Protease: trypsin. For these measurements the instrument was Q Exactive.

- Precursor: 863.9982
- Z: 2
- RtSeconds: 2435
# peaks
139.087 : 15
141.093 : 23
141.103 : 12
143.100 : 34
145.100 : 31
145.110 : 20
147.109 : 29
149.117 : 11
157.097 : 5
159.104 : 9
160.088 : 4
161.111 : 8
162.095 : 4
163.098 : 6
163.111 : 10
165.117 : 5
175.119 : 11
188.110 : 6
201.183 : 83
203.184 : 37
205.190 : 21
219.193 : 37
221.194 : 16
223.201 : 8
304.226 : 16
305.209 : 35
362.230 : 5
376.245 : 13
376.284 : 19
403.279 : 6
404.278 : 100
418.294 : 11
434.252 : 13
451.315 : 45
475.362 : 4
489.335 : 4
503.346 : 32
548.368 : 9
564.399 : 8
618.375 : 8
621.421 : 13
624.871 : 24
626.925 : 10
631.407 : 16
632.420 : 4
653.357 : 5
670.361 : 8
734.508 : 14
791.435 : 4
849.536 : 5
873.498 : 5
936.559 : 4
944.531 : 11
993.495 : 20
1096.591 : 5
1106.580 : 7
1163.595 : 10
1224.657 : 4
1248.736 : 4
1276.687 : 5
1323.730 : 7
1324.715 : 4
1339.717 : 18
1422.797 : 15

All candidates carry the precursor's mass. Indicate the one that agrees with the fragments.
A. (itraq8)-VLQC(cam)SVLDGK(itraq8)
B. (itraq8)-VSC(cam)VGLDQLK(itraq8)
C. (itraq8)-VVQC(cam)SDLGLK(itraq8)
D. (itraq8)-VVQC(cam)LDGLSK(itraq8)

Choose C, (itraq8)-VVQC(cam)SDLGLK(itraq8).

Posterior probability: 0.99
Assignments: 305.21 is intact tag, 376.28 is a1, 404.28 is b1, 451.32 is y1, 475.36 is a2, 503.35 is b2, 564.40 is y2, 621.42 is y3, 631.41 is b3, 653.36 is y9-H2O++, 734.51 is y4, 791.44 is b4, 849.54 is y5, 936.56 is y6, 993.50 is b6, 1096.59 is y7, 1106.58 is b7, 1163.60 is b8, 1224.66 is y8, 1276.69 is b9, 1323.73 is y9